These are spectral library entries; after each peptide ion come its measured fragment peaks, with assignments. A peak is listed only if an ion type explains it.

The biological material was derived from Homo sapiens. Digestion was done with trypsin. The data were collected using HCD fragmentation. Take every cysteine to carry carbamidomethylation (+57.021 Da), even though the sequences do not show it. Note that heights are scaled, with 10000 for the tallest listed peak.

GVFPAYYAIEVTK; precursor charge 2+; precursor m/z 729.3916
120.081  10000 <Imm-F>, 129.103  1737 <a2>, 130.086  244 <y1-NH3>, 136.076  916 <Imm-Y>, 141.103  2125 <int PA-CO>, 147.113  330 <y1>, 157.098  1094 <b2>, 169.098  3469 <int PA>
185.130  126 <int AI>, 201.124  204 <int VT>, 217.134  551 <int FP-CO>, 230.151  181 <y2-H2O>, 235.110  246 <int AY>, 243.135  155 <int IE>, 245.129  826 <int FP>, 248.162  1566 <y2>
299.141  255 <int YY-CO>, 304.167  1070 <b3>, 314.172  177 <int AIE>, 316.167  914 <int FPA>, 327.134  205 <int YY>, 332.161  2294 <int PAY>, 347.230  889 <y3>, 373.226  153 <a4>
398.172  226 <int AYY>, 401.215  154 <b4>, 469.209  205 <int AYYA>, 476.273  1494 <y4>, 495.223  699 <int PAYY>, 566.264  1642 <int PAYYA>, 568.809  156 <y10-H2O^2>, 577.811  5381 <y10^2>
589.357  1603 <y5>, 651.346  2659 <y11^2>, 660.397  2417 <y6>, 679.350  981 <int PAYYAI>, 823.458  4578 <y7>, 986.522  6206 <y8>, 1057.561  3425 <y9>, 1154.614  6841 <y10>
1301.672  198 <y11>
ID confidence: very strong, 99%

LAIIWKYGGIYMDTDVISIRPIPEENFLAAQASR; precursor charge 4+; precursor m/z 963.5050
120.080  1324 <Imm-F>, 136.075  1821 <Imm-Y>, 157.132  1748 <a2>, 159.090  751 <Imm-W>, 175.118  1331 <y1>, 185.127  3311 <b2>, 199.106  556 <int PE-CO>, 217.080  540 <int DT>
227.100  991 <int PE>, 262.149  1307 <y2>, 298.210  4333 <b3>, 300.168  821 <int IW>, 315.179  1050 <y3-H2O>, 333.186  1274 <y3>, 356.143  757 <int PEE>, 383.299  985 <a4>
410.135  495 <int YMD>, 411.294  1002 <b4>, 461.244  2000 <y4>, 470.186  878 <int PEEN>, 484.289  1348 <int AIIW>, 532.280  5488 <y5>, 569.376  583 <a5>, 597.372  1223 <b5>
603.317  10000 <y6>, 617.253  700 <int PEENF>, 666.826  627 <y12^2>, 716.400  6143 <y7>, 849.942  792 <y15^2>, 850.444  911 <y15^2+i>, 863.467  1327 <y8>, 888.529  699 <b7>
906.488  1649 <y16^2>, 950.001  3635 <y17^2>, 977.511  1097 <y9>, 998.033  591 <y18-NH3^2>, 1006.544  4875 <y18^2>, 1056.078  2023 <y19^2>, 1106.553  771 <y10>, 1113.589  1175 <y20^2>
1164.116  969 <y21^2>, 1164.617  1527 <y21^2+i>, 1221.635  905 <y22^2>, 1542.775  533 <y14>
ID confidence: very strong, 99%